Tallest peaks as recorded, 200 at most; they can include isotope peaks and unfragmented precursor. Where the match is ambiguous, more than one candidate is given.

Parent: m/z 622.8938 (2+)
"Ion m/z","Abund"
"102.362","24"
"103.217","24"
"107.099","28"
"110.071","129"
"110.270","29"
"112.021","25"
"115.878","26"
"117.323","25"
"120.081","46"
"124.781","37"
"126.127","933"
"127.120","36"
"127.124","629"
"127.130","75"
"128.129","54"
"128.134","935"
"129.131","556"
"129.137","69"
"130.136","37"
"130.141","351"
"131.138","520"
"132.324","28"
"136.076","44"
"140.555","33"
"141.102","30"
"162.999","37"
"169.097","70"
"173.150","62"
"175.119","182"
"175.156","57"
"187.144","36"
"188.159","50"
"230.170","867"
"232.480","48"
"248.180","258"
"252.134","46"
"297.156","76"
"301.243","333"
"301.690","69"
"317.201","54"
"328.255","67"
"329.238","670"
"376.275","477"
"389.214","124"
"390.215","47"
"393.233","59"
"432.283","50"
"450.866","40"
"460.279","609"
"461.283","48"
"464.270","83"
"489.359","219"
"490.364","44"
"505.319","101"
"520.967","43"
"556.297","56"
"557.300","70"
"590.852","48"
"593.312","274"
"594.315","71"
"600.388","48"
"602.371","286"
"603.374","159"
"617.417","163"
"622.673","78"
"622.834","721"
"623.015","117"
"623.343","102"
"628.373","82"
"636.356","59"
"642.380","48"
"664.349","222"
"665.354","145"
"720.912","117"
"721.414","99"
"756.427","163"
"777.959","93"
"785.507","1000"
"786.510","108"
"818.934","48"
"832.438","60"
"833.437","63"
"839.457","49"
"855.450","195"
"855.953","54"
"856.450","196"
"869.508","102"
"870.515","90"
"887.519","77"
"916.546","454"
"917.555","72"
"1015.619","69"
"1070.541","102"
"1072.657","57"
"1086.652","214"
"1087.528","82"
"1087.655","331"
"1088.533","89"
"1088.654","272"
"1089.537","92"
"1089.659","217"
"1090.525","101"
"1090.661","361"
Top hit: [TMT6plex]-VMPAQLK[TMT6plex]
Probability correct: 98%
Modified residues: a TMT 6/10/11-plex tag on the N-terminus and a TMT 6/10/11-plex tag on K7
Precursor mass error: +0.2 ppm
Backbone bonds with an ion: 5 of 6
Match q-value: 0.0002
Source protein: 26S proteasome non-ATPase regulatory subunit 1 (PSMD1, A0ABI7YI52)
Residues: 897-903
Species: Felis catus
Neutral mass: 1243.773 Da
Order taken from the database: P3-A4
Annotated peaks:
  376.275 y1 +K[TMT6plex]
  489.359 y2 +L
  617.417 y3 +Q
  785.507 y5 +PA
  916.546 y6 +M
  329.238 b1 +[TMT6plex]-V
  460.279 b2 +M
  628.373 b4 +PA
  756.427 b5 +Q
  869.508 b6 +L
  600.388 y3-17
  301.243 a1
  432.283 a2
  141.102 int. PA-28
  169.097 int. PA
  297.156 int. PAQ
  230.170 whole tag
  126.127 tag reporter
  127.120 tag reporter
  127.124 tag reporter
  127.130 tag reporter
  128.129 tag reporter
  128.134 tag reporter
  129.131 tag reporter
  129.137 tag reporter
  130.136 tag reporter
  130.141 tag reporter
  131.138 tag reporter
  461.283 b2 isotope
  490.364 y2 isotope
  786.510 y5 isotope
  870.515 b6 isotope
  917.555 y6 isotope

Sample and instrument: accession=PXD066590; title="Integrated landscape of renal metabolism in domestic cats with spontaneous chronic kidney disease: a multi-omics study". In terms of species, the sample is from Felis catus. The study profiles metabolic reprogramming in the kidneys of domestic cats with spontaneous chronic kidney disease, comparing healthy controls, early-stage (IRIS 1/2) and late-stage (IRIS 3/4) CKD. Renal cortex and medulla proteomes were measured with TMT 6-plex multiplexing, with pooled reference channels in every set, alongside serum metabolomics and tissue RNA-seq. Sample details: material: kidney medulla. enzyme=trypsin. Measured on Orbitrap Fusion Lumos.